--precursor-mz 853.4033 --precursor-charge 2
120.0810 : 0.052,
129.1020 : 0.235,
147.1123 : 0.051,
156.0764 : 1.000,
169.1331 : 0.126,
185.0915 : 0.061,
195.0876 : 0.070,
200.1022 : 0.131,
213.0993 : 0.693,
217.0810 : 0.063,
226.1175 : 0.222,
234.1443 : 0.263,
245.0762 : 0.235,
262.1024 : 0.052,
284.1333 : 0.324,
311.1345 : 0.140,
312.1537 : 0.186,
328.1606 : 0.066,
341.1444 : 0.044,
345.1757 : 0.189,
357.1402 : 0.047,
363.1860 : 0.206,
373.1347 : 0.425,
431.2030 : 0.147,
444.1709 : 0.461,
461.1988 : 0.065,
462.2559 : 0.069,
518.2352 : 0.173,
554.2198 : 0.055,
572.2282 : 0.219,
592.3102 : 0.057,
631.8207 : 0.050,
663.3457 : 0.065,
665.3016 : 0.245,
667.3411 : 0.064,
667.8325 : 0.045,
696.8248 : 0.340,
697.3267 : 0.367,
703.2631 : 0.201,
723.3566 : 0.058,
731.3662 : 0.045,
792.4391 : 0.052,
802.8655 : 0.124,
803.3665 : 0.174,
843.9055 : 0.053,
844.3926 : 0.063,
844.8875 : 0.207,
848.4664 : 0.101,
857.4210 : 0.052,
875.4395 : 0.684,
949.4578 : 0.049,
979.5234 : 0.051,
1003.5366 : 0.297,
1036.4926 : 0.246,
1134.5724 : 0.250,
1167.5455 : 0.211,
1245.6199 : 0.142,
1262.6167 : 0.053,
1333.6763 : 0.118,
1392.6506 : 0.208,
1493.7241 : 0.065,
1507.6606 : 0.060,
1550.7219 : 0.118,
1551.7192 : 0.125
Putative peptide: DEQAQMKPIFSFAGH (near certain)
Modified residues: none | Formula: C76H112N20O23S | Theoretical neutral mass: 1704.7930 Da | Intensity explained: 61% | Taxon: Homo sapiens
Marked peaks: 156.0764 = y1; 213.0993 = y2; 284.1333 = y3; 431.2030 = y4; 518.2352 = y5; 665.3016 = y6; 875.4395 = y8; 1003.5366 = y9; 1134.5724 = y10; 631.8207 = y11^2+; 1333.6763 = y12; 667.3411 = y12^2+; 731.3662 = y13^2+; 245.0762 = b2; 373.1347 = b3; 444.1709 = b4; 572.2282 = b5; 703.2631 = b6; 1550.7219 = b14; 195.0876 = y2-H2O; 857.4210 = y8-H2O; 554.2198 = b5-H2O; 217.0810 = a2; 844.3926 = prec-H2O^2+; 844.8875 = prec-NH3^2+; 200.1022 = internal QA; 328.1606 = internal QAQ; 592.3102 = internal PIFSF; 663.3457 = internal PIFSFA; 120.0810 = immonium F; 1551.7192 = b14 13C

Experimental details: Sample from Homo sapiens. Experimental condition: strain: K562; treatment: none (nuclear proteome); extract: nuclear extract, FASP digest; method: label-free, SAX fractionation; fraction: SAX pH 8. Spectra were acquired by HCD fragmentation.